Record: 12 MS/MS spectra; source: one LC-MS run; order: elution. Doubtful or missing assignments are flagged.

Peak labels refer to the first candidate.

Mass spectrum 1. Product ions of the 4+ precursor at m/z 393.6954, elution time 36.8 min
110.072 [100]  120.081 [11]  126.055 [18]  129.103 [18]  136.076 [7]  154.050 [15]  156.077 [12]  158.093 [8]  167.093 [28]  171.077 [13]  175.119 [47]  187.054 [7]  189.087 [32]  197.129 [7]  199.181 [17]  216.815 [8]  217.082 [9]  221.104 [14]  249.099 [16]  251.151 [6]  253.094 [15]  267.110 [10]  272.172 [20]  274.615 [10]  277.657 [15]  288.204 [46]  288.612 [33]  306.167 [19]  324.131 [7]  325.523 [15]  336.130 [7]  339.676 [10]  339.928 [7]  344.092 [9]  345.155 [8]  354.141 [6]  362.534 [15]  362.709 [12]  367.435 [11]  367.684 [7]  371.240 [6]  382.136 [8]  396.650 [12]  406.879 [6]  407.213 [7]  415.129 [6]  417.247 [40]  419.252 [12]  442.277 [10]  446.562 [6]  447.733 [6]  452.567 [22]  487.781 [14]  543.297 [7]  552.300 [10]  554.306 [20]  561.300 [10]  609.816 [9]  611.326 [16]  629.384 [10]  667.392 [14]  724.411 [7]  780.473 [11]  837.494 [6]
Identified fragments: 110.072 imm H | 158.093 y1-17 | 175.119 y1 | 189.087 a2 | 217.082 b2 | 249.099 int(EH-18) | 251.151 int(HL) | 253.094 int(HD) | 267.110 int(EH) | 288.204 y2 | 306.167 y4^2+ | 324.131 int(H(+57.02)E) | 325.523 y7^3+ | 336.130 b3-18 | 339.676 y10^4+ | 339.928 y10^4+ M+1 | 354.141 b3 | 362.709 y5^2+ | 382.136 int(EHD) | 406.879 y9^3+ | 407.213 y9^3+ M+1 | 417.247 y3 | 419.252 y6^2+ | 452.567 y10^3+ | 487.781 y7^2+ | 543.297 y8-18^2+ | 552.300 y8^2+ | 609.816 y9^2+ | 611.326 y4 | 724.411 y5 | 837.494 y6
ID: SEHDEHLIH(+57.02)EIR (60%); alternatively SEHDEH(+57.02)LIHEIR (10%)
The fragments leave the site open.
Precursor neutral mass: 1570.752 Da

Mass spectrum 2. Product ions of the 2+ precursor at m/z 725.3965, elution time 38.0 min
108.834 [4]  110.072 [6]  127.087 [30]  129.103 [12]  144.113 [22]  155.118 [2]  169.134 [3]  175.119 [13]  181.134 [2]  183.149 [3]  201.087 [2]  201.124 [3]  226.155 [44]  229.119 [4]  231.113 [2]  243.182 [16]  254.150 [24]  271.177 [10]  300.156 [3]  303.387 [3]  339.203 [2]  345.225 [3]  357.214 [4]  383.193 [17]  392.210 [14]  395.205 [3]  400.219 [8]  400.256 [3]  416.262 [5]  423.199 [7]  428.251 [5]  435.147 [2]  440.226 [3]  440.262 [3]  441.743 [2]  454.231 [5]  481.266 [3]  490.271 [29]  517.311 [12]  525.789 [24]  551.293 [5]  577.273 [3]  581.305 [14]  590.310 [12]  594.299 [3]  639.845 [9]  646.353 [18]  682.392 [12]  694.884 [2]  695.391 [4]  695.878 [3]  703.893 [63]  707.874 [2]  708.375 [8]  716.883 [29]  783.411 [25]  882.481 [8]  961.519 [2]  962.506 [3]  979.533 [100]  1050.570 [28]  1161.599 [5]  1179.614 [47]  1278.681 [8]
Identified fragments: 110.072 imm H | 144.113 a1 | 175.119 y1 | 201.087 int(EA) | 201.124 int(VE-28) | 229.119 int(VE) | 243.182 a2 | 254.150 b2-17 | 271.177 b2 | 300.156 int(VEA) | 345.225 y3 | 383.193 b3-17 | 392.210 y7^2+ | 400.219 b3 | 416.262 y4 | 441.743 y8^2+ | 454.231 b4-17 | 481.266 y9-18^2+ | 490.271 y9^2+ | 517.311 y5 | 525.789 y10^2+ | 581.305 y11-18^2+ | 590.310 y11^2+ | 639.845 y12^2+ | 646.353 y6 | 716.883 precursor-17^2+ | 783.411 y7 | 882.481 y8 | 961.519 y9-18 | 962.506 y9-17 | 979.533 y9 | 1050.570 y10 | 1161.599 y11-18 | 1179.614 y11 | 1278.681 y12
ID: K(+43.01)VEAPVHETAGLR (85%)
Share of listed intensity explained: 69%
Precursor neutral mass: 1448.778 Da

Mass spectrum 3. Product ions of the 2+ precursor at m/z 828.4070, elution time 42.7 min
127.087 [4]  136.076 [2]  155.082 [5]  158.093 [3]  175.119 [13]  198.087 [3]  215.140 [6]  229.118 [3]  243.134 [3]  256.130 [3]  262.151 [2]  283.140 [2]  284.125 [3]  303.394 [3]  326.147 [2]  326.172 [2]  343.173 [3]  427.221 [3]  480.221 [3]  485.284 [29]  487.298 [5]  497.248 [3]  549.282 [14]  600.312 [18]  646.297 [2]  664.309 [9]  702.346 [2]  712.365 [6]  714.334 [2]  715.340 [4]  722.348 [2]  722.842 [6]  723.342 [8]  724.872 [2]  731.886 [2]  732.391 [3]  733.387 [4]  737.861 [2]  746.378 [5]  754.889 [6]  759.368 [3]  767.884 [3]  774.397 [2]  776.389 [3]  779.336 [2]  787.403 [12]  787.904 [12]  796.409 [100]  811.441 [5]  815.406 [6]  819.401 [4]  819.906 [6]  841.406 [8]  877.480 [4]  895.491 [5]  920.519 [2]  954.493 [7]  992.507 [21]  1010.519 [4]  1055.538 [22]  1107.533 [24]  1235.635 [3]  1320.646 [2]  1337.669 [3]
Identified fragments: 136.076 imm Y | 158.093 y1-17 | 175.119 y1 | 215.140 a2 | 243.134 b2 | 326.172 b3-18 | 427.221 b4-18 | 485.284 y5-64 | 549.282 y5 | 600.312 y6-64 | 646.297 y6-18 | 664.309 y6 | 715.340 y7-64 | 779.336 y7 | 796.409 precursor-64^2+ | 819.401 precursor-18^2+ | 819.906 precursor-18^2+ M+1 | 877.480 b7 | 992.507 b8 | 1107.533 b9
ID: EITTIYRN(+0.98)DGVAM(+15.99)R (65%)
Precursor neutral mass: 1654.799 Da

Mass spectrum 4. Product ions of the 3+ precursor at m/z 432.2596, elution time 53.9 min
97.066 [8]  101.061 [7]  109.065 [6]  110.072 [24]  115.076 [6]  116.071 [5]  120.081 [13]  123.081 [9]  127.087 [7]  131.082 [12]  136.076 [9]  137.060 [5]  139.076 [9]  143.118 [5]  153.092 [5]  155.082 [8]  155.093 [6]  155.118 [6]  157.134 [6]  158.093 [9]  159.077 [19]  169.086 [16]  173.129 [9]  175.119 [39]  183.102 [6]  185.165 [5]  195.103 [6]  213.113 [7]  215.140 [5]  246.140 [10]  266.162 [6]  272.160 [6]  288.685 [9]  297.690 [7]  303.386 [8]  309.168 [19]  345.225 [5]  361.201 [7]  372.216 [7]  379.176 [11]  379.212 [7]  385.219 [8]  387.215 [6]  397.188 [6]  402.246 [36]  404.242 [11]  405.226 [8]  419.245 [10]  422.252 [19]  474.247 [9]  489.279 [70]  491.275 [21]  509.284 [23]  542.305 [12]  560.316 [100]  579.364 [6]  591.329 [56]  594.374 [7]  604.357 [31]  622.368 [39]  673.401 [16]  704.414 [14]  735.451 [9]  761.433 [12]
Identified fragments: 110.072 imm H | 131.082 int(AS-28) | 158.093 y1-17 | 159.077 int(AS) | 175.119 y1 | 246.140 b4-18^2+ | 272.160 int(IAS) | 309.168 b2 | 345.225 y3 | 385.219 y4-17 | 402.246 y4 | 404.242 b3-18 | 405.226 b3-17 | 422.252 b3 | 489.279 y5 | 491.275 b4-18 | 509.284 b4 | 542.305 y6-18 | 560.316 y6 | 594.374 a5 | 604.357 b5-18 | 622.368 b5 | 673.401 y7 | 735.451 b6
ID: HK(+43.01)ISIIASGGIR (90%)
Share of listed intensity explained: 61%
Precursor neutral mass: 1293.757 Da

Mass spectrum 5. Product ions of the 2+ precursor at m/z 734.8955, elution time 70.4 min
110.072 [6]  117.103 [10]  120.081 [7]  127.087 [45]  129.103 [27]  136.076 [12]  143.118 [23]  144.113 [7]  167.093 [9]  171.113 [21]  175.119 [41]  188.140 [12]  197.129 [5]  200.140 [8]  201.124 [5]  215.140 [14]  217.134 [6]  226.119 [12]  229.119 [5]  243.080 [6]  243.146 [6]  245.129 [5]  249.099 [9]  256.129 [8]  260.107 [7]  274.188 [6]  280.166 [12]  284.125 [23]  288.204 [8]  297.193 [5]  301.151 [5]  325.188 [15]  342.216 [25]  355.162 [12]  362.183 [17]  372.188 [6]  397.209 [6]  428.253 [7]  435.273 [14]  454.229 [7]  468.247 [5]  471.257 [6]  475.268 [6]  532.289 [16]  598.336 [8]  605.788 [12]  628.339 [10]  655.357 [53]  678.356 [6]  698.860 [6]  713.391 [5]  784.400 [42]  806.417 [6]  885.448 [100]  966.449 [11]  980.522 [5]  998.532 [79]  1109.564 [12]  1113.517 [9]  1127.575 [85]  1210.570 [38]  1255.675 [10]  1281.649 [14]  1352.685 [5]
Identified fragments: 120.081 imm F | 136.076 imm Y | 143.118 a2 | 171.113 b2 | 175.119 y1 | 197.129 int(LT-18) | 215.140 int(LT) | 243.146 int(AK(+43.01)) | 288.204 y2 | 301.151 int(K(+43.01)E) | 325.188 b3-17 | 342.216 b3 | 372.188 int(AK(+43.01)E) | 435.273 y3 | 454.229 b4-17 | 471.257 b4 | 598.336 y4 | 655.357 y5 | 784.400 y6 | 885.448 y7 | 980.522 y8-18 | 998.532 y8 | 1109.564 y9-18 | 1127.575 y9 | 1281.649 y10-17 | 1352.685 y11-17
ID: VAK(+43.01)ELTEGYFIR (85%); alternatively (+43.01)-VAKELTEGYFIR (5%)
The fragments leave the site open.
Share of listed intensity explained: 60%
Precursor neutral mass: 1467.776 Da

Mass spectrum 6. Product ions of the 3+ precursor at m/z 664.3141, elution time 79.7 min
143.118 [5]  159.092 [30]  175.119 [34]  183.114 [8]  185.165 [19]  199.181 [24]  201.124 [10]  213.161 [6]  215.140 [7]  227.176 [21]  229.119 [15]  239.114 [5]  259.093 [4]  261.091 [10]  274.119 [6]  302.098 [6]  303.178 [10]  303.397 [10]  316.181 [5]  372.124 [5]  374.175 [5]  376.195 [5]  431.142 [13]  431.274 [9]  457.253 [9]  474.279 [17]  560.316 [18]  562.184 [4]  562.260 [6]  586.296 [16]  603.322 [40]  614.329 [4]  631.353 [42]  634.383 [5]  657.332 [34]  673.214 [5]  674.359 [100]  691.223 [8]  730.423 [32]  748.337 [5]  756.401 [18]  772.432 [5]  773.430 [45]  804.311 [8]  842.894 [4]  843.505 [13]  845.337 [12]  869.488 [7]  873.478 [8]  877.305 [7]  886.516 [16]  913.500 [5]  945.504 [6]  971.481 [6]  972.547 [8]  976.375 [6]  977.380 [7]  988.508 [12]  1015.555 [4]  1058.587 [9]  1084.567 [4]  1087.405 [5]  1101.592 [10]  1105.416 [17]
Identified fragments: 159.092 imm W | 175.119 y1 | 185.165 int(LV-28) | 201.124 a2 | 213.161 int(LV) | 229.119 b2 | 259.093 int(EE) | 261.091 int(EM) | 302.098 int(DGE) | 303.178 y2 | 374.175 int(MEL) | 431.142 int(DGEE) | 457.253 y3-17 | 474.279 y3 | 586.296 y4-17 | 603.322 y4 | 657.332 y5-17 | 674.359 y5 | 756.401 y6-17 | 773.430 y6 | 845.337 b7 | 869.488 y7-17 | 886.516 y7 | 976.375 b8 | 977.380 b8 M+1 | 1015.555 y8 | 1087.405 b9-18 | 1105.416 b9
ID: IDWDGEEMELVAEK(+43.01)QR (90%)
Share of listed intensity explained: 60%
Precursor neutral mass: 1989.920 Da

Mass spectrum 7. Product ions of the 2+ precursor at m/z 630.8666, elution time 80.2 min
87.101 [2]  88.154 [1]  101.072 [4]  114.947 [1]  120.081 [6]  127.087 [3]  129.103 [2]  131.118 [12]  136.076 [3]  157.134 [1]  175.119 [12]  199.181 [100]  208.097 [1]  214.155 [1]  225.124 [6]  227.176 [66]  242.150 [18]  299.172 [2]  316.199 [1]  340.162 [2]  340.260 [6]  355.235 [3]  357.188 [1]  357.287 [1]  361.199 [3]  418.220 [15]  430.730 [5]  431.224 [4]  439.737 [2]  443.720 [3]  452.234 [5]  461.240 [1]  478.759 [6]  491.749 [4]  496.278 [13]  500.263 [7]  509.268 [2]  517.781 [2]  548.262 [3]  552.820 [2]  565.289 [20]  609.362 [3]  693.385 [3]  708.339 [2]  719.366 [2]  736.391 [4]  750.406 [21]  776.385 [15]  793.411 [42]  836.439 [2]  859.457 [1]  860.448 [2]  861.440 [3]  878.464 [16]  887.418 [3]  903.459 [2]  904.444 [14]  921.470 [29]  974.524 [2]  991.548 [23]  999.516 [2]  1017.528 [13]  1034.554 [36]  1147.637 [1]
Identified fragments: 101.072 imm Q | 120.081 imm F | 175.119 y1 | 199.181 a2 | 214.155 int(LQ-28) | 227.176 b2 | 242.150 int(LQ) | 299.172 int(LQG) | 340.260 b3 | 355.235 int(ILQ) | 357.188 int(QGK(+43.01)) | 361.199 y2 | 418.220 y3 | 461.240 y7^2+ | 509.268 y8-17^2+ | 517.781 y8^2+ | 548.262 y4-17 | 565.289 y4 | 719.366 y5-17 | 736.391 y5 | 776.385 y6-17 | 793.411 y6 | 904.444 y7-17 | 921.470 y7 | 1017.528 y8-17 | 1034.554 y8 | 1147.637 y9
ID: LILQGK(+43.01)FGWR (90%)
Share of listed intensity explained: 71%
Precursor neutral mass: 1259.719 Da

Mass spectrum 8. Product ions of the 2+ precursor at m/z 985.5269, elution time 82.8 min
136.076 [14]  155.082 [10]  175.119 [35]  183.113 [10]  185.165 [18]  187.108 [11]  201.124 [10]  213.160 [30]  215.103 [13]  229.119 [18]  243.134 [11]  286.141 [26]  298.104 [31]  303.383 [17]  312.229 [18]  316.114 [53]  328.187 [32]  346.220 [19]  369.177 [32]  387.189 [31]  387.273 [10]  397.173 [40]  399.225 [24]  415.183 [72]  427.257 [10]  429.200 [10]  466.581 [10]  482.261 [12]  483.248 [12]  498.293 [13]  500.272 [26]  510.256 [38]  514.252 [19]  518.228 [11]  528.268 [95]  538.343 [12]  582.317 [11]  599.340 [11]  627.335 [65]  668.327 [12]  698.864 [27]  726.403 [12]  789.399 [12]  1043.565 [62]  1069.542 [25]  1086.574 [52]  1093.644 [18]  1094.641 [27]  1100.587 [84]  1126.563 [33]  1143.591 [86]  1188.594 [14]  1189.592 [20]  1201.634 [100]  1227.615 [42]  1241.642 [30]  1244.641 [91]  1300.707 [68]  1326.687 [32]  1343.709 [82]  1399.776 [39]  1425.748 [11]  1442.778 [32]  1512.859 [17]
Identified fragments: 155.082 int(GP) | 175.119 y1 | 183.113 int(VT-18) | 185.165 int(VL-28) | 187.108 int(DV-28) | 201.124 int(VT) | 213.160 int(VL) | 215.103 int(DV) | 286.141 int(ADV) | 298.104 b3-18 | 312.229 int(VLV) | 316.114 b3 | 328.187 int(DVL) | 346.220 y2 | 387.189 a4 | 397.173 b4-18 | 399.225 int(ADVL) | 415.183 b4 | 427.257 int(DVLV) | 500.272 a5 | 510.256 b5-18 | 528.268 b5 | 599.340 a6 | 627.335 b6 | 726.403 b7 | 789.399 y6 | 1069.542 y9-17 | 1086.574 y9 | 1126.563 y10-17 | 1143.591 y10 | 1227.615 y11-17 | 1244.641 y11 | 1326.687 y12-17 | 1343.709 y12 | 1425.748 y13-17 | 1442.778 y13
ID: EADVLVVTGPVTGAWEK(+43.01)R (90%)
Share of listed intensity explained: 63%
Precursor neutral mass: 1969.039 Da

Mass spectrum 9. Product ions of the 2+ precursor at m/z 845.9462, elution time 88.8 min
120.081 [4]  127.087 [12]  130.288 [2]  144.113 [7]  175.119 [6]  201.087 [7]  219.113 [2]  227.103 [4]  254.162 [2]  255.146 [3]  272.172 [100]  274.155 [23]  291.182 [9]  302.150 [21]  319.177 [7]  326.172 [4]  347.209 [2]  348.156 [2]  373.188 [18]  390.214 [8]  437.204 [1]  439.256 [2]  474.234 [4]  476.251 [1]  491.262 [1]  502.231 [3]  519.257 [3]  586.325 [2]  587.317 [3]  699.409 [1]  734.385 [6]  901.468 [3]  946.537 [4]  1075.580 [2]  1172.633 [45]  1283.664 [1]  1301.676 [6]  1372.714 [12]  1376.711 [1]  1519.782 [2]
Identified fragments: 120.081 imm F | 144.113 a1 | 175.119 y1 | 201.087 int(AE) | 219.113 int(FA) | 227.103 int(EP) | 254.162 y2-18 | 255.146 y2-17 | 272.172 y2 | 291.182 a2 | 302.150 b2-17 | 319.177 b2 | 326.172 int(PEV) | 348.156 int(FAE) | 373.188 b3-17 | 390.214 b3 | 439.256 int(PEVL) | 474.234 y4 | 491.262 a4 | 502.231 b4-17 | 519.257 b4 | 586.325 int(PEVLF) | 587.317 y5 | 699.409 int(PEVLFL) | 734.385 y6 | 946.537 y8 | 1075.580 y9 | 1172.633 y10 | 1283.664 y11-18 | 1301.676 y11 | 1372.714 y12 | 1519.782 y13
ID: K(+43.01)FAEPEVLFLSDPR (90%)
Share of listed intensity explained: 87%
Precursor neutral mass: 1689.878 Da

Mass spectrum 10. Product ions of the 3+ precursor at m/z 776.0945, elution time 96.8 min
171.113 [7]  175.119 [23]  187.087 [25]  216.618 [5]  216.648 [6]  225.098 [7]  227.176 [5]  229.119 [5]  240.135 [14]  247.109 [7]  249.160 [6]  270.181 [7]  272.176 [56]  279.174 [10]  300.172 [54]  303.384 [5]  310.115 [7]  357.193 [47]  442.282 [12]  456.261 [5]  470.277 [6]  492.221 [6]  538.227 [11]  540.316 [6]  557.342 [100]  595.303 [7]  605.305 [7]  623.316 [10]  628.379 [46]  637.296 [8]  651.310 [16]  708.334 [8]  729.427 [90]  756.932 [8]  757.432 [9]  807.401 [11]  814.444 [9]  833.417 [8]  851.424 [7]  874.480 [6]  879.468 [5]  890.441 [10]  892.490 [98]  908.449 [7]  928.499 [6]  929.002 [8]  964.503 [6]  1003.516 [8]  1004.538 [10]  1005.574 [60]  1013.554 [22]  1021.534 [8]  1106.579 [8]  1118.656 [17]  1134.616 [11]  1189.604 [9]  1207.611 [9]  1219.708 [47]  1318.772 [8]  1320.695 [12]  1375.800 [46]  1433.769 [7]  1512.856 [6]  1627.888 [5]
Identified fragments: 171.113 int(GI) | 175.119 y1 | 227.176 int(IL) | 229.119 int(VE) | 270.181 int(GIV) | 272.176 a2 | 279.174 y5^2+ | 300.172 b2 | 310.115 int(N(+0.98)HG) | 357.193 b3 | 442.282 y4-18 | 456.261 int(WGIV) | 470.277 b4 | 540.316 y5-17 | 557.342 y5 | 595.303 b11-18^2+ | 628.379 y6 | 729.427 y7 | 756.932 y14^2+ | 757.432 y14^2+ M+1 | 814.444 y15^2+ | 874.480 y8-18 | 892.490 y8 | 928.499 y17^2+ | 929.002 y17^2+ M+1 | 1005.574 y9 | 1013.554 y19^2+ | 1118.656 y10 | 1189.604 b11-18 | 1207.611 b11 | 1219.708 y11 | 1318.772 y12 | 1320.695 b12 | 1375.800 y13 | 1433.769 b13 | 1512.856 y14 | 1627.888 y15
ID: LWGIVEN(+0.98)HGVTILYTAPTAIR isolated at M+1 (90%)
Share of listed intensity explained: 79%
Precursor neutral mass: 2325.262 Da (M+1 peak)

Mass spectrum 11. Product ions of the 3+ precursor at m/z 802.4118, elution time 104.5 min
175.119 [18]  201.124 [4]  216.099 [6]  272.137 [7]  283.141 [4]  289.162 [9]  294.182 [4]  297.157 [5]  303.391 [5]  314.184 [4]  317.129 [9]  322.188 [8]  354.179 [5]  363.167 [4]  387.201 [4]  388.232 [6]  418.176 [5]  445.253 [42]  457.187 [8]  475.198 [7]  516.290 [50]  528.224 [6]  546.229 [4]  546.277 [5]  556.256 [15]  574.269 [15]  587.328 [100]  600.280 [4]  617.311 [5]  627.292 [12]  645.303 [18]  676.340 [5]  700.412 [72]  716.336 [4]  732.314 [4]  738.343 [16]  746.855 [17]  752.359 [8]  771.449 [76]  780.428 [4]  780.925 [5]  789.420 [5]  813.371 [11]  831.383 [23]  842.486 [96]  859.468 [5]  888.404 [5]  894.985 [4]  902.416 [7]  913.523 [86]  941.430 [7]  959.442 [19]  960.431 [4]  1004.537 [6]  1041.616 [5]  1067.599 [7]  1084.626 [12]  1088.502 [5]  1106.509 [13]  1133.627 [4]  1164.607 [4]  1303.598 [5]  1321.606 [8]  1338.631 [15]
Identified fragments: 175.119 y1 | 216.099 int(SQ) | 272.137 y2-17 | 289.162 y2 | 314.184 int(K(+43.01)AA) | 317.129 int(C(+57.02)GV) | 363.167 int(FSQ) | 387.201 int(SQK(+43.01)) | 388.232 y3 | 418.176 b4 | 445.253 y4 | 457.187 b5-18 | 475.198 b5 | 516.290 y5 | 556.256 b6-18 | 574.269 b6 | 587.328 y6 | 617.311 a7 | 627.292 b7-18 | 645.303 b7 | 700.412 y7 | 738.343 b14-17^2+ | 746.855 b14^2+ | 771.449 y8 | 813.371 b8-18 | 831.383 b8 | 842.486 y9 | 888.404 b9 | 913.523 y10 | 941.430 b10-18 | 959.442 b10 | 1067.599 y11-17 | 1084.626 y11 | 1088.502 b11-18 | 1106.509 b11 | 1303.598 b13-18 | 1321.606 b13
ID: VGTC(+57.02)GVAWGAFSQK(+43.01)AAAIAAGVNR (90%)
Share of listed intensity explained: 85%
Precursor neutral mass: 2404.214 Da

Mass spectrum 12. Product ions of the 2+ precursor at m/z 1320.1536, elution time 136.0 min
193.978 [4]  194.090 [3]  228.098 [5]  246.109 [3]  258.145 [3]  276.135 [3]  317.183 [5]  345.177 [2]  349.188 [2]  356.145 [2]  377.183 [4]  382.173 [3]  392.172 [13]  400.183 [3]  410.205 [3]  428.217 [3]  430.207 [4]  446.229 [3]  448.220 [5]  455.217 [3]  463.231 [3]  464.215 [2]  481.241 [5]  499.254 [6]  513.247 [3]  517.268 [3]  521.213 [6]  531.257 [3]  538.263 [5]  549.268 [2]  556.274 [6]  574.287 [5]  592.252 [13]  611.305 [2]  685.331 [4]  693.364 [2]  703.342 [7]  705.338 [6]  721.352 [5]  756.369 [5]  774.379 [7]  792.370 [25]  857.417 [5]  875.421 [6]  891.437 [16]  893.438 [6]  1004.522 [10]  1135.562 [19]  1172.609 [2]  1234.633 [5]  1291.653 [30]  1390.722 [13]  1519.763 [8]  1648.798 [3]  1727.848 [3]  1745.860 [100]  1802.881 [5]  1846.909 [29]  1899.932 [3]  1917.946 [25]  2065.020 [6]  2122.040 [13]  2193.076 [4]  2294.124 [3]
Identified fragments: 228.098 b3-18 | 246.109 b3 | 258.145 int(TGV) | 276.135 int(AGF) | 317.183 a4 | 345.177 b4 | 356.145 int(PEE) | 377.183 int(TAGF) | 392.172 y3 | 428.217 b5-18 | 446.229 b5 | 455.217 int(PEEV) | 499.254 b6-18 | 517.268 b6 | 521.213 y4 | 556.274 b7-18 | 574.287 b7 | 592.252 y5 | 611.305 int(PEEVGV) | 703.342 b8-18 | 705.338 y6 | 721.352 b8 | 774.379 b9-18 | 792.370 y7 | 875.421 b10-18 | 891.437 y8 | 893.438 b10 | 1004.522 y9 | 1135.562 y10 | 1234.633 y11 | 1291.653 y12 | 1390.722 y13 | 1519.763 y14 | 1648.798 y15 | 1727.848 y16-18 | 1745.860 y16 | 1899.932 y18-18 | 1917.946 y18 | 2065.020 y19 | 2122.040 y20 | 2193.076 y21 | 2294.124 y22
ID: STGVTAGFATPEEVGVMIVSLAEGC(+57.02)R isolated at M+1 (99%)
Share of listed intensity explained: 80%
Precursor neutral mass: 2638.293 Da (M+1 peak)

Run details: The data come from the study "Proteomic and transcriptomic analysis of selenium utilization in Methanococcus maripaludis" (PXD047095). Sample origin: Methanococcus maripaludis. Sample conditions: strain: JJ (DSM 2067); genome: CP026606; material: cells; medium: McSe medium. Proteins were subjected to digestion with trypsin. How were the spectra acquired? On Q Exactive, using HCD.